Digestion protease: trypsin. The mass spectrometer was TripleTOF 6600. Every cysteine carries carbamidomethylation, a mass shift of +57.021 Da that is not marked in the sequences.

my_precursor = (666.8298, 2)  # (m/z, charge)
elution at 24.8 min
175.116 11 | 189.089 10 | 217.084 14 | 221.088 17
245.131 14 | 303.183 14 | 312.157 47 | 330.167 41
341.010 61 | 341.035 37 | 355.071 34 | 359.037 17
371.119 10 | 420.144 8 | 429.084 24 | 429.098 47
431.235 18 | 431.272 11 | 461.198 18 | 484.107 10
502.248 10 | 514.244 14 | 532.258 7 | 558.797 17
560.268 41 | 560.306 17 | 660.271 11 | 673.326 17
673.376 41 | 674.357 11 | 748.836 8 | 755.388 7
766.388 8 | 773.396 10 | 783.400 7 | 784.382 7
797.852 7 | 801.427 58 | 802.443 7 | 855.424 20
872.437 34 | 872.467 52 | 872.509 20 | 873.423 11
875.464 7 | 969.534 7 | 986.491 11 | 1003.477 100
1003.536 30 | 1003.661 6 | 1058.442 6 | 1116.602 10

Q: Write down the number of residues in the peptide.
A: 11 residues long.

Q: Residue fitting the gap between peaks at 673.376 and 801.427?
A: Delta = 128.051; match: glutamine (Q) (residue mass 128.059).

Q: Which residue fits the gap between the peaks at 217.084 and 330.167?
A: That is a gap of 113.083, so it matches leucine or isoleucine (L/I) (residue mass 113.084).

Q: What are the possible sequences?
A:
- DTIMAQIEQQR	secure

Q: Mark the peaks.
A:
801.427 y6
872.467 y7
312.157 b3-H2O
330.167 b3
560.268 y4
673.376 y5
855.424 y7-NH3
431.235 y3
461.198 b4
558.797 y9 2+
217.084 b2
303.183 y2
514.244 b5-H2O
245.131 int. IM
986.491 y8-NH3
175.116 y1
773.396 b7
189.089 a2
502.248 y8 2+
1116.602 y9
784.382 y6-NH3
755.388 b7-H2O
783.400 y6-H2O

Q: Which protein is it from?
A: FERM domain-containing protein (T265_01853, A0A074ZYC4), residues 867 to 877; number of other genes with the same peptide: 1.

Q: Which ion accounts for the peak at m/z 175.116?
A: The ion at m/z 175.116 is y1, corresponding to the last residue (R), charge 1+.

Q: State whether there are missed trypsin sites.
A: It has none.

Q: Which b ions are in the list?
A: b2, b3, b4 and b7.